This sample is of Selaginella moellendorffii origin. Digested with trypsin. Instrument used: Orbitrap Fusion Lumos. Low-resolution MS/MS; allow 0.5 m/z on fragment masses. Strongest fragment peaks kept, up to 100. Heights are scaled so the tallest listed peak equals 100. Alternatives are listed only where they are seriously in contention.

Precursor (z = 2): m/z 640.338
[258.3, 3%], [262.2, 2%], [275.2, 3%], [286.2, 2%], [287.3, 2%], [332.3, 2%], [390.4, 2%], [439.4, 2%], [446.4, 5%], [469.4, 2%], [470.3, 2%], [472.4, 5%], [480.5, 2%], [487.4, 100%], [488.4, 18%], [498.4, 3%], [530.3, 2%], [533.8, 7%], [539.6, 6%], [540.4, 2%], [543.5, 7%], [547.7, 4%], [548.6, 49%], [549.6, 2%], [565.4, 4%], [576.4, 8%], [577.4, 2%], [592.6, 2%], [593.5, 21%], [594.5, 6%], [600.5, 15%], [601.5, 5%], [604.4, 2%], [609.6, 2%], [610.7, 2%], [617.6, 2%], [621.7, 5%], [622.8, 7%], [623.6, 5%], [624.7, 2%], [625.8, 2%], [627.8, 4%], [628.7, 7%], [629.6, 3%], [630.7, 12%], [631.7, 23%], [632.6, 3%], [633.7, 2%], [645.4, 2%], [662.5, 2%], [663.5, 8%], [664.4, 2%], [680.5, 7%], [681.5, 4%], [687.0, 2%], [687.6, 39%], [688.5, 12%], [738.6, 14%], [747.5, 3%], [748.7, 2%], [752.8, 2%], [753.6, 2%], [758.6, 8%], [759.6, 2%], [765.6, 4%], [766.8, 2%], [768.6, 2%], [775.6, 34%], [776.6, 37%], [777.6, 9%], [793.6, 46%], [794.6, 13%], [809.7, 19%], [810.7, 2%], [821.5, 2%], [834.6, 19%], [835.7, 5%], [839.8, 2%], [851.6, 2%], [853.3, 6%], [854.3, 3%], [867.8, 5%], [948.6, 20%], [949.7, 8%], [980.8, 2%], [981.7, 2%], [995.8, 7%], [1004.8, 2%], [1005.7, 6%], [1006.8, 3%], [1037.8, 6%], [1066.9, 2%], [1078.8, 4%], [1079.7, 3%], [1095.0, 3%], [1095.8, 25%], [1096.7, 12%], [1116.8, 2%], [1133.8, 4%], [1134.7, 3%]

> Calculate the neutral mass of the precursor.
(m/z − 1.00728) × 2 = 1278.661 Da.

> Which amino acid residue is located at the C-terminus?
K (lysine).

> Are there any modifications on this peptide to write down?
Modifications to report: none.

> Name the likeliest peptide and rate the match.
* AIFNFSLPDQK, 99%

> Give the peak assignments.
390.4: y3
487.4: y4
600.5: y5
687.6: y6
834.6: y7
948.6: y8
1095.8: y9
548.6: y9^2+
332.3: b3
446.4: b4
593.5: b5
680.5: b6
793.6: b7
1005.7: b9
1133.8: b10
258.3: y2-NH3
469.4: y4-H2O
576.4: b5-NH3
663.5: b6-NH3
775.6: b7-H2O
776.6: b7-NH3
765.6: a7
631.7: p-H2O^2+
488.4: y4 13C
577.4: b5-NH3 13C
594.5: b5 13C
601.5: y5 13C
664.4: b6-NH3 13C
681.5: b6 13C
688.5: y6 13C
777.6: b7-NH3 13C
794.6: b7 13C
835.7: y7 13C
949.7: y8 13C
1006.8: b9 13C
1096.7: y9 13C
1134.7: b10 13C

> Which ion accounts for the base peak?
The signal at m/z 487.4 corresponds to y4, namely the last 4 residues (PDQK), charge 1+.

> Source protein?
Uncharacterized protein (SELMODRAFT_267998, D8RZR8), residues 94 to 104 (other genes whose proteins hold it: 1).